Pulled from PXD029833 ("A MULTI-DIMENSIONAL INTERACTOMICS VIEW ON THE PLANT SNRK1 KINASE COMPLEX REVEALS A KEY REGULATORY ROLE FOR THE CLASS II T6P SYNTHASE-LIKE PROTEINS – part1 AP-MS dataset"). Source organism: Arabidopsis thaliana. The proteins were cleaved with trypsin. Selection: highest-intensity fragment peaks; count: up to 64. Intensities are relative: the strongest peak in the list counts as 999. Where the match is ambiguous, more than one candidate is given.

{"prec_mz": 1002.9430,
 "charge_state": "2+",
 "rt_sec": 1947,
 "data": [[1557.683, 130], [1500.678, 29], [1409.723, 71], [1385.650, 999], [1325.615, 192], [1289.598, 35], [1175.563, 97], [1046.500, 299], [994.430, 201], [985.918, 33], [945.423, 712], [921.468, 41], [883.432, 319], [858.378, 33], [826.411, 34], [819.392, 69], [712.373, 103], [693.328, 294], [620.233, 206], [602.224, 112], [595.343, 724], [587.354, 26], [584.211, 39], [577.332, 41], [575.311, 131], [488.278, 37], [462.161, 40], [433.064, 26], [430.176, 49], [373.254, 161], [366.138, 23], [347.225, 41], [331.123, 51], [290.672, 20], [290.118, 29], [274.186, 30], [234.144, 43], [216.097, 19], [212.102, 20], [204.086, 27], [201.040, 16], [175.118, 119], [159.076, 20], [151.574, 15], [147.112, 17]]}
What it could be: {"TGMGTGDPNQYGNHSDVVR": "99%"}
Mods: none; Chemical formula: C81H125N27O31S; Calculated monoisotopic mass: 2003.8756 Da; Intensity explained: 59%; Cleavages seen: 14 of 18; Precursor neutral mass: 2003.871 Da; Stretches of unproven order: T1-G2, G4-T5, P8-Q10
Fragment ions:
175.118 y1
274.186 y2
373.254 y3
488.278 y4
575.311 y5
712.373 y6
826.411 y7
883.432 y8
1046.500 y9
1385.650 y12
693.328 y12^2+
1500.678 y13
1557.683 y14
858.378 y16^2+
159.076 b2
290.118 b3
620.233 b7
430.176 b5-H2O
602.224 b7-H2O
994.430 precursor-NH3^2+
212.102 PN internal
216.097 GTG internal
331.123 GTGD internal